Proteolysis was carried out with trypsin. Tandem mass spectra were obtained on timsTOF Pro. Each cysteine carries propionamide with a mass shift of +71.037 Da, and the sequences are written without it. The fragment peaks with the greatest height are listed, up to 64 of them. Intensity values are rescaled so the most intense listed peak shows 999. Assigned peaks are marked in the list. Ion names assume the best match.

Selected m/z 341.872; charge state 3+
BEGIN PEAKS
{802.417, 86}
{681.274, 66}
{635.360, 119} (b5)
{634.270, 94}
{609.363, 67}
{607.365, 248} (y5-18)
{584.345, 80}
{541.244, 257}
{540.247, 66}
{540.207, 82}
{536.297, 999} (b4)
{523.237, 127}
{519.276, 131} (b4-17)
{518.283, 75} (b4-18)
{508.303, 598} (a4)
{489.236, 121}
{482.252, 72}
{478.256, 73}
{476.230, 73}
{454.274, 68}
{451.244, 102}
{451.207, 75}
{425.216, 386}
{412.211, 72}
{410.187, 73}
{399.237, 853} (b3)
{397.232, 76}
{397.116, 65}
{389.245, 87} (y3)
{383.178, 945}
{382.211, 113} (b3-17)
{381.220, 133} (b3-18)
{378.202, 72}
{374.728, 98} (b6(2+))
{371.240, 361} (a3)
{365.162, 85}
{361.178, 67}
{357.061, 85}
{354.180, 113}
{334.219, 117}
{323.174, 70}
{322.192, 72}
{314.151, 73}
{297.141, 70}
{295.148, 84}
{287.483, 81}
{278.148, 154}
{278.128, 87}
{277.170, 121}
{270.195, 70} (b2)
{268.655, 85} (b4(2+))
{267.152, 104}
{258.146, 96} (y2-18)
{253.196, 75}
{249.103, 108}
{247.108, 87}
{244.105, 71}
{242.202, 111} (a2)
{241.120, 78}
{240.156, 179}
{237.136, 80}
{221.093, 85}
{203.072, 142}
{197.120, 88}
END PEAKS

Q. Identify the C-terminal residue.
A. K = lysine.

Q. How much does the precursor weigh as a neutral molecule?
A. 1022.594 Da = 3 × (m/z − 1.00728).

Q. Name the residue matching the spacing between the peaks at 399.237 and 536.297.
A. The residue matching the gap of 137.060 is histidine (H), residue mass 137.059.

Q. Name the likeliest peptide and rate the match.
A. RLEHVLEK
Estimated probability: 95%

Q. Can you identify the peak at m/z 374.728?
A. The peak at m/z 374.728 is assigned to b6(2+), which represents the first 6 residues (RLEHVL), charge 2+.

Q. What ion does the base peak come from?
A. The peak at m/z 536.297 comes from b4, that is, the first 4 residues (RLEH), charge 1+.